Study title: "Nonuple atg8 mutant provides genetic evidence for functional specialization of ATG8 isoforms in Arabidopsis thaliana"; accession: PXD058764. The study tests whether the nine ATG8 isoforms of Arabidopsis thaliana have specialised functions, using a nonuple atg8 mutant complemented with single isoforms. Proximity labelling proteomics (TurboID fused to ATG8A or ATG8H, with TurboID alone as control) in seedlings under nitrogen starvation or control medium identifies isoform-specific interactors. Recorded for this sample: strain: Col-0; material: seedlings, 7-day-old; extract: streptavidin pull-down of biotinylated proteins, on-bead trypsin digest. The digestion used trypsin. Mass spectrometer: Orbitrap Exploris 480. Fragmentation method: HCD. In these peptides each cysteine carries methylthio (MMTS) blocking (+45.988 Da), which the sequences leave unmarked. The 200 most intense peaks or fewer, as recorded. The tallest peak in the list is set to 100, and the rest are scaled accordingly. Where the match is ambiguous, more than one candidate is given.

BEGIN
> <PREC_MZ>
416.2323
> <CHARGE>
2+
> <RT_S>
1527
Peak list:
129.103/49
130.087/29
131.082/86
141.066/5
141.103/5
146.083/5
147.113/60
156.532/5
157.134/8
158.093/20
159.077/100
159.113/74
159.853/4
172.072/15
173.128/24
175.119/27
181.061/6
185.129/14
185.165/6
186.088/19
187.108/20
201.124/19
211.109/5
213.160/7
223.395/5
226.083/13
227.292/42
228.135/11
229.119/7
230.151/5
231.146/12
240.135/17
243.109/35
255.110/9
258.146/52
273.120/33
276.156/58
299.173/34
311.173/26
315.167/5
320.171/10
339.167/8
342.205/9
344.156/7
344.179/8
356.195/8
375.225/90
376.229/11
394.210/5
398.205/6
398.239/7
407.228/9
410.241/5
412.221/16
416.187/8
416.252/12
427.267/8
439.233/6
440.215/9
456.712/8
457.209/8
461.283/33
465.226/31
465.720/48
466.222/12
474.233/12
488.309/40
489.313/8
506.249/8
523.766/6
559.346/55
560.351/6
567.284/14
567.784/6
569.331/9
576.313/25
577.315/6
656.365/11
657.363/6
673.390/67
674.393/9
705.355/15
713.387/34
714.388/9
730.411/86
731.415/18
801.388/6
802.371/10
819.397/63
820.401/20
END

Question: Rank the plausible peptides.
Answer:
* TGNAIVEK (confidence 99%)

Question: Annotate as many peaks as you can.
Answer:
147.113,y1
276.156,y2
375.225,y3
488.309,y4
559.346,y5
673.390,y6
730.411,y7
159.077,b2
273.120,b3
344.156,b4
129.103,y1-H2O
130.087,y1-NH3
258.146,y2-H2O
656.365,y6-NH3
713.387,y7-NH3
141.066,b2-H2O
255.110,b3-H2O
439.233,b5-H2O
440.215,b5-NH3
131.082,a2
407.228,parent-H2O^2+
157.134,internal AI-CO
158.093,internal NA-CO
172.072,internal GN
185.129,internal AI
185.165,internal IV-CO
186.088,internal NA
201.124,internal VE-CO
211.109,internal VE-H2O
213.160,internal IV
229.119,internal VE
243.109,internal GNA
299.173,internal NAI
342.205,internal IVE
356.195,internal GNAI
398.239,internal NAIV
376.229,y3 isotope
489.313,y4 isotope
560.351,y5 isotope
657.363,y6-NH3 isotope
674.393,y6 isotope
714.388,y7-NH3 isotope
731.415,y7 isotope

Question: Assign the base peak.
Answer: m/z 159.077, ion b2, the first 2 residues (TG), charge 1+.

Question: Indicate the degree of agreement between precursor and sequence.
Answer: The deviation from the calculated m/z of 416.2322 is +0.3 ppm.